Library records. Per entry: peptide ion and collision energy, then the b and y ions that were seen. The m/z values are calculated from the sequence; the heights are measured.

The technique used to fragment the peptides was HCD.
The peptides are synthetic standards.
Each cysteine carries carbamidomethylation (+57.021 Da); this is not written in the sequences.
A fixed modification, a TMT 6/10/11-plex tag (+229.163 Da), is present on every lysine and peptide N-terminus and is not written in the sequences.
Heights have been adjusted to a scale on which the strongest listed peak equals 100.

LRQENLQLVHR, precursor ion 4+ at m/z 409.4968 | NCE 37
(1111.642, 1) (b7)
(983.584, 3) (b6)
(870.500, 10) (b5)
(756.457, 2) (b4)
(652.389, 3) (y5)
(612.867, 1) (b8++)
(556.325, 27) (b7++)
(524.330, 21) (y4)
(499.355, 3) (b2)
(492.295, 22) (b6++)
(435.753, 100) (b5++)
(411.246, 32) (y3)
(378.732, 30) (b4++)
(343.254, 3) (b1)
(314.211, 4) (b3++)
(312.178, 39) (y2)
(250.181, 5) (b2++)
(206.127, 3) (y3++)
(175.119, 40) (y1)
(156.593, 7) (y2++)

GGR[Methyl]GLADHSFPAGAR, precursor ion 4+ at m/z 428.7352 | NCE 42
(870.500, 1) (b7)
(713.371, 3) (y14++)
(705.368, 1) (y7)
(618.336, 2) (y6)
(504.283, 4) (b8++)
(471.267, 24) (y5)
(435.753, 100) (b7++)
(378.240, 3) (b6++)
(374.215, 13) (y4)
(365.535, 1) (b9+++)
(342.721, 1) (b5++)
(336.524, 3) (b8+++)
(303.178, 5) (y3)
(257.669, 1) (b3++)
(236.137, 4) (y5++)
(175.119, 9) (y1)

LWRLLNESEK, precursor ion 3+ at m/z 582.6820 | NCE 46
(1403.784, 4) (y9)
(1370.763, 4) (b9)
(1154.688, 4) (b7)
(1061.604, 13) (y7)
(1025.646, 6) (b6)
(948.520, 19) (y6)
(911.603, 6) (b5)
(835.436, 38) (y5)
(798.519, 4) (b4)
(721.393, 28) (y4)
(702.396, 11) (y9++)
(685.885, 4) (b9++)
(685.435, 11) (b3)
(621.364, 8) (b8++)
(609.356, 4) (y8++)
(592.350, 75) (y3)
(577.848, 17) (b7++)
(529.334, 58) (b2)
(513.327, 17) (b6++)
(505.318, 45) (y2)
(399.763, 6) (b4++)
(376.276, 89) (y1)
(343.254, 100) (b1)
(343.221, 26) (b3++)
(253.163, 4) (y2++)

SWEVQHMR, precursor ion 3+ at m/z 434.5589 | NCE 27
(859.451, 9) (b5)
(799.388, 2) (y6)
(731.393, 25) (b4)
(670.345, 15) (y5)
(632.324, 100) (b3)
(571.277, 59) (y4)
(564.279, 2) (b7++)
(503.282, 37) (b2)
(498.759, 6) (b6++)
(493.237, 1) (y7++)
(443.218, 70) (y3)
(335.676, 15) (y5++)
(317.202, 5) (b1)
(306.159, 22) (y2)
(286.142, 6) (y4++)
(222.113, 17) (y3++)
(175.119, 13) (y1)

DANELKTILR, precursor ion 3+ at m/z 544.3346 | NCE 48
(1129.662, 7) (b6)
(859.593, 2) (y5)
(772.404, 19) (b5)
(672.400, 4) (b8++)
(659.320, 56) (b4)
(643.903, 11) (y9++)
(615.858, 16) (b7++)
(608.385, 2) (y8++)
(565.335, 41) (b6++)
(530.277, 34) (b3)
(486.842, 8) (y6++)
(416.234, 28) (b2)
(401.287, 8) (y3)
(345.197, 50) (b1)
(288.203, 11) (y2)
(175.119, 100) (y1)

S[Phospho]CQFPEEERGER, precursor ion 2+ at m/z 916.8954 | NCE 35
(1148.533, 17) (y9)
(1001.465, 43) (y8)
(832.326, 13) (b4)
(775.369, 37) (y6)
(718.815, 21) (y11++)
(685.258, 12) (b3)
(646.327, 51) (y5)
(517.284, 42) (y4)
(501.236, 11) (y8++)
(397.169, 23) (b1)
(361.183, 61) (y3)
(175.119, 100) (y1)

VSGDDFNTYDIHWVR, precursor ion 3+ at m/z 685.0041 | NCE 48
(988.500, 4) (y7)
(964.457, 8) (b7)
(850.414, 11) (b6)
(825.437, 12) (y6)
(710.410, 21) (y5)
(703.346, 100) (b5)
(597.326, 16) (y4)
(588.319, 37) (b4)
(473.292, 12) (b3)
(460.267, 28) (y3)
(416.271, 13) (b2)
(329.239, 27) (b1)
(299.166, 7) (y4++)
(274.187, 15) (y2)
(175.119, 44) (y1)

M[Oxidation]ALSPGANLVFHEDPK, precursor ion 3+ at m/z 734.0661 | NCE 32
(1346.734, 3) (b11)
(1199.666, 4) (b10)
(1100.597, 7) (b9)
(1001.525, 14) (y6)
(987.513, 11) (b8)
(912.496, 1) (y15++)
(873.470, 5) (b7)
(864.435, 6) (b14++)
(854.457, 14) (y5)
(820.436, 2) (y13++)
(806.921, 3) (b13++)
(802.433, 3) (b6)
(776.920, 4) (y12++)
(742.400, 3) (b12++)
(717.398, 18) (y4)
(664.364, 1) (y9++)
(648.359, 21) (b4)
(607.343, 2) (y8++)
(588.355, 15) (y3)
(561.327, 7) (b3)
(501.266, 15) (y6++)
(473.328, 100) (y2)
(448.243, 2) (b2)
(427.732, 26) (y5++)
(377.206, 3) (b1)
(376.276, 6) (y1)

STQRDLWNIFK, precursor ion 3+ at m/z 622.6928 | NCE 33
(1049.635, 10) (y6)
(936.550, 10) (y5)
(775.438, 10) (y10++)
(750.471, 38) (y4)
(745.901, 14) (b10++)
(672.367, 43) (b9++)
(636.428, 38) (y3)
(615.825, 71) (b8++)
(558.804, 19) (b7++)
(546.308, 5) (b3)
(523.344, 100) (y2)
(465.764, 10) (b6++)
(409.222, 71) (b5++)
(376.276, 48) (y1)
(351.708, 14) (b4++)
(317.202, 5) (b1)

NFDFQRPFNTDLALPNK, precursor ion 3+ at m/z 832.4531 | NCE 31
(1908.981, 5) (b14)
(1795.896, 2) (b13)
(1611.775, 3) (b11)
(1458.815, 7) (y11)
(1214.694, 1) (y9)
(1134.589, 7) (b7)
(1100.651, 2) (y8)
(1076.573, 8) (y16++)
(1060.542, 5) (b16++)
(1037.537, 3) (b6)
(1003.520, 7) (b15++)
(1003.039, 6) (y15++)
(999.604, 3) (y7)
(954.994, 54) (b14++)
(945.525, 49) (y14++)
(898.452, 50) (b13++)
(884.577, 36) (y6)
(881.435, 6) (b5)
(871.991, 2) (y13++)
(862.933, 16) (b12++)
(806.391, 84) (b11++)
(771.493, 13) (y5)
(753.377, 5) (b4)
(748.878, 2) (b10++)
(700.456, 17) (y4)
(698.354, 3) (b9++)
(641.333, 1) (b8++)
(606.308, 39) (b3)
(587.371, 100) (y3)
(519.272, 18) (b6++)
(491.282, 3) (b2)
(490.319, 6) (y2)
(376.276, 13) (y1)
(350.731, 2) (y4++)
(344.213, 9) (b1)
(294.189, 13) (y3++)

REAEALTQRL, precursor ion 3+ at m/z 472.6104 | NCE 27
(701.430, 33) (y6)
(564.814, 33) (b8++)
(517.309, 67) (y4)
(500.785, 33) (b7++)
(450.261, 67) (b6++)
(358.200, 100) (b4++)

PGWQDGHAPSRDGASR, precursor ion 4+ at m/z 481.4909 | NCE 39
(916.460, 2) (y9)
(870.431, 16) (b6)
(845.422, 4) (y8)
(813.409, 20) (b5)
(798.867, 3) (y15++)
(767.373, 3) (b12++)
(698.382, 9) (b4)
(677.316, 4) (y13++)
(613.287, 8) (y12++)
(570.324, 33) (b3)
(555.774, 26) (y11++)
(527.263, 12) (y10++)
(505.237, 18) (y5)
(504.248, 2) (b7++)
(458.733, 56) (y9++)
(423.215, 58) (y8++)
(390.210, 56) (y4)
(384.244, 100) (b2)
(374.688, 4) (y7++)
(351.844, 4) (y10+++)
(333.188, 4) (y3)
(331.172, 1) (y6++)
(327.223, 2) (b1)
(306.158, 1) (y9+++)
(262.151, 5) (y2)
(175.119, 46) (y1)